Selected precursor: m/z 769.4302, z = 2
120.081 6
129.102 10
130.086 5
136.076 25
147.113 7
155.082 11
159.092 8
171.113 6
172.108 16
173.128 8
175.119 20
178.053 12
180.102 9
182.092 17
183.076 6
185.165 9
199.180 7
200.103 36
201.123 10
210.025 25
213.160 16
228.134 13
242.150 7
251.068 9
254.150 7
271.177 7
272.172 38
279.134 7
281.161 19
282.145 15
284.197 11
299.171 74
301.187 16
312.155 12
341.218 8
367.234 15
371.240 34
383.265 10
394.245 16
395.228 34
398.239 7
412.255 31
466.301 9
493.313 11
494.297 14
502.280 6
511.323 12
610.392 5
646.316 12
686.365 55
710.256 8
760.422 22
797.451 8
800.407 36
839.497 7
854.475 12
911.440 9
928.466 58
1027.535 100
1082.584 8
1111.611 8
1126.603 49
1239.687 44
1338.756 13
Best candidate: QAVLVVQNPSMPVR, probability 0.99
Modified residues: none
Monoisotopic mass: 1536.8446 Da
Intensity explained: 71%
Bond coverage: 10 of 13
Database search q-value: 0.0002
Protein: Talin-1 (PLOB_00042157, A0ABN8PF72)
Measured neutral mass: 1536.846 Da
Residues whose order the peaks leave open: Q1-A2, P9-S10, P12-V13
What each peak is:
m/z 175.119: y1+
m/z 371.240: y3+
m/z 502.280: y4+
m/z 686.365: y6+
m/z 800.407: y7+
m/z 928.466: y8+
m/z 1027.535: y9+
m/z 1126.603: y10+
m/z 1239.687: y11+
m/z 1338.756: y12+
m/z 200.103: b2+
m/z 299.171: b3+
m/z 412.255: b4+
m/z 511.323: b5+
m/z 610.392: b6+
m/z 911.440: y8-NH3+
m/z 182.092: b2-H2O+
m/z 183.076: b2-NH3+
m/z 281.161: b3-H2O+
m/z 282.145: b3-NH3+
m/z 394.245: b4-H2O+
m/z 395.228: b4-NH3+
m/z 493.313: b5-H2O+
m/z 494.297: b5-NH3+
m/z 172.108: a2+
m/z 271.177: a3+
m/z 760.422: precursor-H2O++
m/z 171.113: AV internal
m/z 185.165: VL-CO internal
m/z 213.160: VL internal
m/z 228.134: VQ internal
m/z 284.197: AVL internal
m/z 383.265: AVLV internal

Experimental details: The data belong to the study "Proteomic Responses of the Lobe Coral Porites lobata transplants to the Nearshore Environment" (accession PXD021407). Sample source (organism): Porites lobata. Sample conditions: material: coral fragment; extract: host S9 post-mitochondrial protein fraction, tryptic digest. enzyme=trypsin. Run on Q Exactive, fragmented with HCD.